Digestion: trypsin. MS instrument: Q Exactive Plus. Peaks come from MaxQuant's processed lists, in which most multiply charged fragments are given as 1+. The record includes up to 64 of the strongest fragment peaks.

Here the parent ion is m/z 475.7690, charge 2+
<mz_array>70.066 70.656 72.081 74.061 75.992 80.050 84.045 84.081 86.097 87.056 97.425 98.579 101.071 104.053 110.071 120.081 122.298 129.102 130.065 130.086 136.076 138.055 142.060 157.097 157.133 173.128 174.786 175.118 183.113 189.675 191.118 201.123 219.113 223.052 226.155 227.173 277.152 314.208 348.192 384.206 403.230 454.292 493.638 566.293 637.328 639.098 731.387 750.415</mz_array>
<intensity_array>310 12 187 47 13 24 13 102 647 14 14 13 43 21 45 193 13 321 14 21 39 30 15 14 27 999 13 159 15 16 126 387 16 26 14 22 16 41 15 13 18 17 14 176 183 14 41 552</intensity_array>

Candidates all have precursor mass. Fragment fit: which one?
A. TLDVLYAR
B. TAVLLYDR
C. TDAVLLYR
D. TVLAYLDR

D
b and y ions matched in the spectrum: 1 for A, 2 for B, 1 for C and 7 for D.

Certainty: 99%
Peaks accounted for: a2 173.128; L/I immonium 86.097; y6 750.415; b2 201.123; V immonium 72.081; y5 637.328; y4 566.293; y1 175.118; a1 74.061; b3 314.208; Y immonium 136.076; y3 403.230; b2-H2O 183.113; internal-LAY 348.192